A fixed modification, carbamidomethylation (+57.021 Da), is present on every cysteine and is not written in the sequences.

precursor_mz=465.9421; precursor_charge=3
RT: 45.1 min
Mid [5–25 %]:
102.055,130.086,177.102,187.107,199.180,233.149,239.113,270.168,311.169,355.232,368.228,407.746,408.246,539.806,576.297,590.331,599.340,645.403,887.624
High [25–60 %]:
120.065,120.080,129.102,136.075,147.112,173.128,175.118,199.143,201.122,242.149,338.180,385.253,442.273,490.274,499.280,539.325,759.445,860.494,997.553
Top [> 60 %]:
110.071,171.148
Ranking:
* VVTVHTNFLPLR: near certain, 99%
Formula: C65H106N18O16 | Theoretical neutral mass: 1394.8034 Da | Intensity explained: 61% | Bond coverage: 7 of 11 | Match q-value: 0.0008 | Measured neutral mass: 1394.804 Da
Peak annotations: {"immonium H": 110.071, "immonium F": 120.080, "a2": 171.148, "internal VT-CO": 173.128, "y1": 175.118, "b2": 199.143, "internal VT": 201.122, "internal HT": 239.113, "internal TVH": 338.180, "y3-NH3": 368.228, "y3": 385.253, "y8-H2O²⁺": 490.274, "y8²⁺": 499.280, "y9-H2O²⁺": 539.806, "y10-H2O²⁺": 590.331, "y10²⁺": 599.340, "y5": 645.403, "y6": 759.445, "y7": 860.494, "y8": 997.553}

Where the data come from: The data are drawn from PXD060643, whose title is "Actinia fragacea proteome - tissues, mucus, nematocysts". This sample is of Actinia fragacea origin. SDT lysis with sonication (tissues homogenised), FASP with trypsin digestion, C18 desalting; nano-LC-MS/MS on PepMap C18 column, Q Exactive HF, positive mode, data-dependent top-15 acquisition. The sample: extract: SDT buffer protein extract, trypsin digest. Protein digestion was performed with trypsin. Mass spectrometer used: Q Exactive HF.